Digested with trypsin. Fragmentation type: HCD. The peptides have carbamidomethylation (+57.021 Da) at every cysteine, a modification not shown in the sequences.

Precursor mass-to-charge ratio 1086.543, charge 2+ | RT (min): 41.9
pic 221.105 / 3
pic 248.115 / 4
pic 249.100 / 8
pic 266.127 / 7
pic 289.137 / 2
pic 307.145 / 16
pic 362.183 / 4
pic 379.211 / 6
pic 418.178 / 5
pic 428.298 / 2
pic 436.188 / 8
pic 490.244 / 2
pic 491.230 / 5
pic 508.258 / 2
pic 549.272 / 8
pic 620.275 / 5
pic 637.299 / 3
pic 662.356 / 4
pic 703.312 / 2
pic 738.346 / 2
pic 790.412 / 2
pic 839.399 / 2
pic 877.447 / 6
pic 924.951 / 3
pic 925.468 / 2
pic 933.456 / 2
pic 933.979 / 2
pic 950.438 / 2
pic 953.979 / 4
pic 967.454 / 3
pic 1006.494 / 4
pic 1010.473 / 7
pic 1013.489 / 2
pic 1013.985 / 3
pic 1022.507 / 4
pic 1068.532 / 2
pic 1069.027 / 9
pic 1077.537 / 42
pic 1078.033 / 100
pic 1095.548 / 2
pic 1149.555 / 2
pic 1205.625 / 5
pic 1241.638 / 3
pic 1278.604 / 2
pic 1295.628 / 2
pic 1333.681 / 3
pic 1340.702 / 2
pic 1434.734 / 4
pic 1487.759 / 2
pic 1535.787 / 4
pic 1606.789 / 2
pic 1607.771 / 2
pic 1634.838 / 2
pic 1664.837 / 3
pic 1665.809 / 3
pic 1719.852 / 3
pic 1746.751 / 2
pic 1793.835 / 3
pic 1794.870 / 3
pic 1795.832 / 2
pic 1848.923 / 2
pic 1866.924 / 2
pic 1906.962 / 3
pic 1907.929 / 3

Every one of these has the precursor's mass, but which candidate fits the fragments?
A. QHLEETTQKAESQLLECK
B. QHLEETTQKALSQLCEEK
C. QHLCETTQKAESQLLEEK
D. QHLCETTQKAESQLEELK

A; QHLEETTQKAESQLLECK. Totals of matched b and y ions: 27 for A, 20 for B, 7 for C and 7 for D.

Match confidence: 0.99
Fragment assignments: 1078.033 -> parent-NH3²⁺, 1077.537 -> y9, 307.145 -> y2, 249.100 -> b2-NH3, 549.272 -> y4, 436.188 -> y3, 266.127 -> b2, 877.447 -> y7, 379.211 -> b3, 418.178 -> y3-H2O, 1205.625 -> y10, 491.230 -> b4-NH3, 620.275 -> b5-NH3, 1006.494 -> y8, 662.356 -> y5, 248.115 -> b2-H2O, 362.183 -> b3-NH3, 1535.787 -> y13, 1434.734 -> y12, 1022.507 -> y17²⁺, 953.979 -> y16²⁺, 1664.837 -> y14, 1906.962 -> y16, 1013.985 -> y17-NH3²⁺, 967.454 -> b8, 924.951 -> b16-NH3²⁺, 1333.681 -> y11, 1719.852 -> b15-NH3, 637.299 -> b5, 1278.604 -> b11-NH3, 738.346 -> b6, 490.244 -> b4-H2O, 1295.628 -> b11, 950.438 -> b8-NH3, 1095.548 -> b9, 933.456 -> b16²⁺, 289.137 -> y2-H2O, 839.399 -> b7, 790.412 -> y6, 1013.489 -> b17²⁺, 1848.923 -> b16-NH3, 1606.789 -> b14-NH3, 1149.555 -> b10-NH3, 508.258 -> b4